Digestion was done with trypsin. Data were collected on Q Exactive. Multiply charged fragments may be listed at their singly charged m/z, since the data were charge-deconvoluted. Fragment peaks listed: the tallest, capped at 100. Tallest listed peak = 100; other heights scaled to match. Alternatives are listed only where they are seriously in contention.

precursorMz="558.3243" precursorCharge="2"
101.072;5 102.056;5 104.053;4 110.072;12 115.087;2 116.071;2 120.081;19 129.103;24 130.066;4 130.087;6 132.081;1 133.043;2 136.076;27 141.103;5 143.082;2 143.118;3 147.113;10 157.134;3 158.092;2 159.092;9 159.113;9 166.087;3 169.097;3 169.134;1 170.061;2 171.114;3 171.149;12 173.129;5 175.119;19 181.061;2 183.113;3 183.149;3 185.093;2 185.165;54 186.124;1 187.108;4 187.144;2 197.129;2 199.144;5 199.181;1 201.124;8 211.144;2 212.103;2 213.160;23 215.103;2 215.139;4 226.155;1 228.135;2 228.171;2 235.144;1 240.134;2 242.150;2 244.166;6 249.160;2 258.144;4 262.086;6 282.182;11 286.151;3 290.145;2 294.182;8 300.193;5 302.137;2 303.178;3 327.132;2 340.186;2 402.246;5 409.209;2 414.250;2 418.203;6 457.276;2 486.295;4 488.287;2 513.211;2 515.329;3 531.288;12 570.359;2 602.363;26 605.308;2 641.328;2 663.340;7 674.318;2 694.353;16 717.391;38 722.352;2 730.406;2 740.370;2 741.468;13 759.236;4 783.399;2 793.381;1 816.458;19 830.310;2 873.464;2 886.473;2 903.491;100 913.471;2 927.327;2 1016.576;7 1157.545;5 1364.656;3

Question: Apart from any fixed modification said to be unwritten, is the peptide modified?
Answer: No.

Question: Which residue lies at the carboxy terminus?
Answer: R (arginine).

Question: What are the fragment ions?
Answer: 175.119 = y1, 303.178 = y2, 402.246 = y3, 515.329 = y4, 602.363 = y5, 717.391 = y6, 816.458 = y7, 903.491 = y8, 1016.576 = y9, 213.160 = b2, 300.193 = b3, 158.092 = y1-NH3, 286.151 = y2-NH3, 282.182 = b3-H2O, 185.165 = a2, 159.113 = internal-SV-CO, 169.097 = internal-SV-H2O, 173.129 = internal-LS-CO, 183.113 = internal-LS-H2O, 187.108 = internal-SV, 201.124 = internal-LS, 215.103 = internal-VD, 228.135 = internal-VQ, 302.137 = internal-SVD, 101.072 = imm Q

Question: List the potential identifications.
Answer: VLSVDSLVQR
Assignment confidence: confident

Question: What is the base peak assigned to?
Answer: The peak at m/z 903.491 comes from y8, that is, the last 8 residues (SVDSLVQR), charge 1+.

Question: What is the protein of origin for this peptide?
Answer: CHAT domain-containing protein (Tb10.70.5860, Q38C46), residues 986 to 995.